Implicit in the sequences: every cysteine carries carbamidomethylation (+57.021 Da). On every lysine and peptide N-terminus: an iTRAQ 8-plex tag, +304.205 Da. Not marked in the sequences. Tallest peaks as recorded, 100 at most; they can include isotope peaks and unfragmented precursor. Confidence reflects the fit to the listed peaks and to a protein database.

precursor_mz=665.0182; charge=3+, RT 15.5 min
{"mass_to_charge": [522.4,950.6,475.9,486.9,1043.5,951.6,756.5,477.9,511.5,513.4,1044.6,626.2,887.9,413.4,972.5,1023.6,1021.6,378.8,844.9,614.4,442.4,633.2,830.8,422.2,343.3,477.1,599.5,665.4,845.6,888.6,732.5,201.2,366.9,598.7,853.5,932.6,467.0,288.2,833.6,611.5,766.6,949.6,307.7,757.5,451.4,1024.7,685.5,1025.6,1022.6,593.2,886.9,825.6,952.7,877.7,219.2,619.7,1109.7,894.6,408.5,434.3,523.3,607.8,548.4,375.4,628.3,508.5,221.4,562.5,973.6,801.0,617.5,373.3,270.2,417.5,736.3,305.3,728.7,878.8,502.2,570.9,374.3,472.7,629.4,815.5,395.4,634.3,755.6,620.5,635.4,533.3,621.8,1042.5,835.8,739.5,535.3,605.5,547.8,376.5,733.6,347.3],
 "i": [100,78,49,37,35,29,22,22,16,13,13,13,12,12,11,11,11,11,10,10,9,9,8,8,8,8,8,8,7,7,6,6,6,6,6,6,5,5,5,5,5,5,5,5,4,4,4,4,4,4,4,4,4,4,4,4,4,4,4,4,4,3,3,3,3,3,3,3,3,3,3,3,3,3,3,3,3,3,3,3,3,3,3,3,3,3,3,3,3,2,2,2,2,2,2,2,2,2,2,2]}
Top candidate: HGDAASEAPSKDTV (confidence 99%)
PTMs: only the fixed ones; Calculated mass: 1992.0374 Da; Mass error: -2.3 ppm; Bond coverage: 11 of 13; From protein: Chromogranin-A (Chga, P10354); Specificity: one end was not made by the enzyme
Peak identities: y2-H2O (201.2), y2 (219.2), b4(2+) (343.3), b5(2+) (378.8), b6(2+) (422.2), b1 (442.4), y6(2+) (475.9), b7-H2O(2+) (477.9), b7(2+) (486.9), y7(2+) (511.5), b8-H2O(2+) (513.4), b8(2+) (522.4), b3 or b10(2+) (614.4), b13(3+) (626.2), b4 (685.5), b5 (756.5), b5+i (757.5), y4 (766.6), b11(2+) (830.8), y5 (853.5), b12(2+) (887.9), y6-H2O (932.6), y6 (950.6), y6+i (951.6), b7 (972.5), b7+i (973.6), y7 (1021.6), y7+i (1022.6), b8 (1043.5), b8+i (1044.6)

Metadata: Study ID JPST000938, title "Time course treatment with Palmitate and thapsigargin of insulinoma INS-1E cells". The analysed material came from Rattus rattus. Sample conditions: material: INS-1E insulinoma cells; strain: INS-1E. Proteins were subjected to digestion with trypsin. Precursors were fragmented using CID; instrument: LTQ Orbitrap Velos. Fragments were measured at unit resolution, so match them within 0.5 m/z.